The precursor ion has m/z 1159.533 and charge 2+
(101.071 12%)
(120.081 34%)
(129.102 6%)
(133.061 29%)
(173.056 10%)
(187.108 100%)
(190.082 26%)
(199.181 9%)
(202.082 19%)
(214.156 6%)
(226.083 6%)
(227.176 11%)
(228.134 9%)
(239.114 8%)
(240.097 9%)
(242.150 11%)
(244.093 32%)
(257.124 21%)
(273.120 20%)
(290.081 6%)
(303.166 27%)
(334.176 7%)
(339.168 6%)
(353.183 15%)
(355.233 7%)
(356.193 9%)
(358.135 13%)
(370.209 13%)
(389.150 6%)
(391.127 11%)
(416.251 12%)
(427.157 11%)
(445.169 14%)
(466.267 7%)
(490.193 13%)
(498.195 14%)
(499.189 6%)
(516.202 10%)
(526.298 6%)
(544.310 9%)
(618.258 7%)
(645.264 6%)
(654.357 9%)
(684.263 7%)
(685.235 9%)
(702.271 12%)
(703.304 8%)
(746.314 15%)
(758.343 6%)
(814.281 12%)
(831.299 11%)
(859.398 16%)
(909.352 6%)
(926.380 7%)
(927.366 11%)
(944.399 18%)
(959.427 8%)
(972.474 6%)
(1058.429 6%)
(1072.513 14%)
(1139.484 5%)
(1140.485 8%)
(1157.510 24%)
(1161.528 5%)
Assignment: DQNSAGEEINVTC(+57.02)EVQQLLGN (almost certain, 99%)
Mods: carbamidomethylation on C13 | Monoisotopic mass: 2317.0492 Da | Explained intensity: 59% | Source protein: ATP synthase subunit beta, chloroplastic (atpB, P06284) | Position in protein: 49-69 | Organism: Marchantia polymorpha | Neutral mass: 2317.051 Da | Termini: one end was not made by the enzyme | Stretches of unproven order: D1-Q2, G6-E7, E8-I9, N10-V11, T12-Q16
Peak assignments:
mz,ion
101.071,imm Q
133.061,y1
173.056,y2-NH3
190.082,y2
199.181,internal LL-CO
202.082,internal NS
214.156,internal QL-CO
226.083,b2-H2O
227.176,internal LL
228.134,internal IN
242.150,internal QL
244.093,b2
257.124,internal QQ
273.120,internal NSA
290.081,internal C(+57.02)E
303.166,y3
355.233,internal QLL
356.193,internal VQQ
358.135,b3
370.209,internal QQL
389.150,internal C(+57.02)EV
391.127,internal TC(+57.02)E
416.251,y4
427.157,b4-H2O
445.169,b4
490.193,internal VTC(+57.02)E
498.195,b5-H2O
516.202,b5
544.310,y5
684.263,b7-H2O
702.271,b7
814.281,b8-NH3
926.380,b9-H2O
927.366,b9-NH3
944.399,b9
1140.485,b11-NH3
1157.510,b11

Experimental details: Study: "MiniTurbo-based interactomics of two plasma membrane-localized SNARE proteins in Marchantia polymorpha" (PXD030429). Species of origin: Marchantia polymorpha. The digest was prepared with trypsin. The measurements used Q Exactive as the mass spectrometer and HCD for fragmentation.